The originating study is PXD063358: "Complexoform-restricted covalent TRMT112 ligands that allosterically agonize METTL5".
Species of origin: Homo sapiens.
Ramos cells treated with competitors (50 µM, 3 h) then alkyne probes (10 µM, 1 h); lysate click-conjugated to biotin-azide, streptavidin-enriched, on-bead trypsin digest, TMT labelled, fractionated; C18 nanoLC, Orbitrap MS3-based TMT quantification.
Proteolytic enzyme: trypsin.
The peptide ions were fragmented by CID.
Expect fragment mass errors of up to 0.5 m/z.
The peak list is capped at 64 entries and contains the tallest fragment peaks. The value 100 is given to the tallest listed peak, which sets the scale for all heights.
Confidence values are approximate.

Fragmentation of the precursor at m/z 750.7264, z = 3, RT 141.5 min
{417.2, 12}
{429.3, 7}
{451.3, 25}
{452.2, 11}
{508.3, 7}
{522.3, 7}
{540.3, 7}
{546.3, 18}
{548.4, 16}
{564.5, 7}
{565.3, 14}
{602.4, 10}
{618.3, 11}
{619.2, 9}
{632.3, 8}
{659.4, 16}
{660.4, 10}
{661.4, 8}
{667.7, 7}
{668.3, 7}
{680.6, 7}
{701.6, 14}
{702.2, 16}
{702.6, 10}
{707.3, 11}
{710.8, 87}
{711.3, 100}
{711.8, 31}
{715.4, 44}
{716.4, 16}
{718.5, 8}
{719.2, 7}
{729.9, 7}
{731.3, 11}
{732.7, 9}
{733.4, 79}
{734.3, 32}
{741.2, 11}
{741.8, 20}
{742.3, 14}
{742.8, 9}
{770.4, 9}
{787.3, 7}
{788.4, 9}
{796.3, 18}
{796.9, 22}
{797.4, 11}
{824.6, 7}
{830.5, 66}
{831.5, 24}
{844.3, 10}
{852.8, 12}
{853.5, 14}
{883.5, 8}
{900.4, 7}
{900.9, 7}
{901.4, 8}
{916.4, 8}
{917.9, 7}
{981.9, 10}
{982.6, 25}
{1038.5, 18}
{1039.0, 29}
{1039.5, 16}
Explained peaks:
* 417.2 = y3 +EIR
* 546.3 = y4 +E
* 659.4 = y5 +I
* 788.4 = y6 +E
* 916.4 = y7 +Q
* 711.3 = y11^2
* 602.4 = b3 +(tmtpro)-LLA
* 715.4 = b4 +L
* 830.5 = b5 +D
* 796.3 = b11^2
* 981.9 = b14^2 +IEE
* 1038.5 = b15^2 +I
* 770.4 = y6-H2O
* 716.4 = b4 isotope
* 831.5 = b5 isotope
Peptide: (tmtpro)-LLALDPMM(ox)EQEIEEIR
Probability correct: 60%
Lower-ranked matches: (tmtpro)-LLALDPM(ox)MEQEIEEIR 40%
The fragments leave the site open.
Source protein: Serine/threonine-protein kinase 4 (STK4, Q13043); Protein positions: 448-463; Species: Homo sapiens